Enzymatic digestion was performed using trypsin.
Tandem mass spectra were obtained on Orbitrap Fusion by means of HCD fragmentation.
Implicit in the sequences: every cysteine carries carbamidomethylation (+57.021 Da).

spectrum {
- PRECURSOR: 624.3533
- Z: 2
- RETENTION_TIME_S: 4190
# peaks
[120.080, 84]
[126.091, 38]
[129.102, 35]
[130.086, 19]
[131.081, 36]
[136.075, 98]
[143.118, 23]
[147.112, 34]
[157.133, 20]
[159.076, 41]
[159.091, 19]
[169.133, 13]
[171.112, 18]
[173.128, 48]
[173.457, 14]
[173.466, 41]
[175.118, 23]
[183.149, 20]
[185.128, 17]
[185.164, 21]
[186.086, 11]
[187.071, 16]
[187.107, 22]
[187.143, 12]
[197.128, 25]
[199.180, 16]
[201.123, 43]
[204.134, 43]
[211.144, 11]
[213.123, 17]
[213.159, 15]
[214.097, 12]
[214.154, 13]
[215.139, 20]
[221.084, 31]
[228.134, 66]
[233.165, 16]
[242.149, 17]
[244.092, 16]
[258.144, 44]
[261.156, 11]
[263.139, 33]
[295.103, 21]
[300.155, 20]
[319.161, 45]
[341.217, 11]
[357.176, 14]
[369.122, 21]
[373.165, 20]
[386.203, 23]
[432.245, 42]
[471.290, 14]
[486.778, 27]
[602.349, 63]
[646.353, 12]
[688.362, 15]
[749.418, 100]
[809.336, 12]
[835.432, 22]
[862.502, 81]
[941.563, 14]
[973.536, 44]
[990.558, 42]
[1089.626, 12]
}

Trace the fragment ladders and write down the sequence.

Taking the precursor at m/z 624.3533 with its charge of 2+, we get a neutral mass of 1246.692 Da.

Reading from the C-terminal end, the y series starts at water plus a proton (19.018):
y1 147.112: +128.094 = K
y2 204.134: +57.022 = G
y3 319.161: +115.027 = D
y4 432.245: +113.084 = L/I
y6 602.349: +170.104 = a gap consistent with A + V, or G + L/I
y7 749.418: +147.069 = F
y8 862.502: +113.084 = L/I
y9 990.558: +128.056 = Q
y10 1089.626: +99.068 = V
Last y ion to MH+: 158.07 = a gap consistent with A + S, or G + T

b series | from N-terminus | start H+ (1.007):
b2 159.076: +158.069 = a gap consistent with A + S, or G + T
b3 258.144: +99.068 = V
b4 386.203: +128.059 = Q
b6 646.353: +260.150 = a gap consistent with F + L/I

These singly charged ions give only part of the sequence: <158.069>VQLF<170.104>LDGK. L = Leu or Ile.

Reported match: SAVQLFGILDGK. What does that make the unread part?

158.069 = SA (calculated 158.069)
170.104 = GI (calculated 170.106)
The whole peptide comes to 1246.692 Da, against 1246.692 measured.

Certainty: 99%
Ion assignments:
ion	m/z
Imm-F	120.080
y1-H2O	129.102
y1-NH3	130.086
a2	131.081
int AV-CO	143.118
y1	147.112
b2	159.076
int AV	171.112
y2-NH3	187.107
y2	204.134
int QL-CO	214.154
int VQ	228.134
int QL	242.149
b3	258.144
y3	319.161
int VQL	341.217
b4	386.203
y4	432.245
y9-H2O²⁺	486.778
y6	602.349
b6	646.353
y7	749.418
y8	862.502
y9-NH3	973.536
y9	990.558
y10	1089.626